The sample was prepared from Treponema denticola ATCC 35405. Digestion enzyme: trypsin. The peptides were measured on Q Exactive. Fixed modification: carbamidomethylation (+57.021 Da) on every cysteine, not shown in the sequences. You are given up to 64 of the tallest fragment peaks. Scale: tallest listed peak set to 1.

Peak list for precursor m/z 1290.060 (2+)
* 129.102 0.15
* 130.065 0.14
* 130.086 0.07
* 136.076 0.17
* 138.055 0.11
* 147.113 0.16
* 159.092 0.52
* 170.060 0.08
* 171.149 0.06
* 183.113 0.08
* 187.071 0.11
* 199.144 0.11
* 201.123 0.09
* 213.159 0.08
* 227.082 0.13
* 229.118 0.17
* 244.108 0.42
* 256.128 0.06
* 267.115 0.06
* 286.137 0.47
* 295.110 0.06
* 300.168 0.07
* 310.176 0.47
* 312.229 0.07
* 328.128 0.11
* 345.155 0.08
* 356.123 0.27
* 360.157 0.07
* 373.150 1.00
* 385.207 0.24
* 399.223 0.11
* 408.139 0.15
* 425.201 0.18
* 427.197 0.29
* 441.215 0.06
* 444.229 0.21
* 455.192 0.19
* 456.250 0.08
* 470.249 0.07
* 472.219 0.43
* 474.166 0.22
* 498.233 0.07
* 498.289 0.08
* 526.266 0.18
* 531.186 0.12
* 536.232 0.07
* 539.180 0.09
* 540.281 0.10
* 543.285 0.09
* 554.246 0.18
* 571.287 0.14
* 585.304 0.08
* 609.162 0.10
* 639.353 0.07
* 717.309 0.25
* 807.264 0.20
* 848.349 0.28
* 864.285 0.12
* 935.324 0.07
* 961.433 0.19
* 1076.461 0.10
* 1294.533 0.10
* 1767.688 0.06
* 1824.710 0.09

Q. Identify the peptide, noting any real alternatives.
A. WGEVVLAGPTCDSMDIMYEDYK
ID confidence: 99%

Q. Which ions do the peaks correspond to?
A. {"y1-H2O": 129.10, "y1-NH3": 130.09, "immonium Y": 136.08, "y1": 147.11, "immonium W": 159.09, "internal VV-CO": 171.15, "internal GE": 187.07, "internal VV": 199.14, "internal EV-CO": 201.12, "internal VL": 213.16, "internal EV": 229.12, "b2": 244.11, "internal GPT": 256.13, "internal MY-CO": 267.12, "internal GEV": 286.14, "internal MY": 295.11, "y2": 310.18, "internal VVL": 312.23, "a3": 345.16, "internal MDI": 360.16, "b3": 373.15, "internal GEVV": 385.21, "internal YED": 408.14, "y3": 425.20, "b4": 472.22, "internal PTCD": 474.17, "y4-H2O": 536.23, "internal MYED": 539.18, "y4": 554.25, "b5": 571.29, "y5": 717.31, "y6": 848.35, "y7": 961.43, "y8": 1076.46, "y10": 1294.53, "y14": 1767.69, "y15": 1824.71}

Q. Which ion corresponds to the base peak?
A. m/z 373.150, ion b3, the first 3 residues (WGE), charge 1+.

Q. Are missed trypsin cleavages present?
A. Missed sites: 0.

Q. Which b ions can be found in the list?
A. b2, b3, b4 and b5.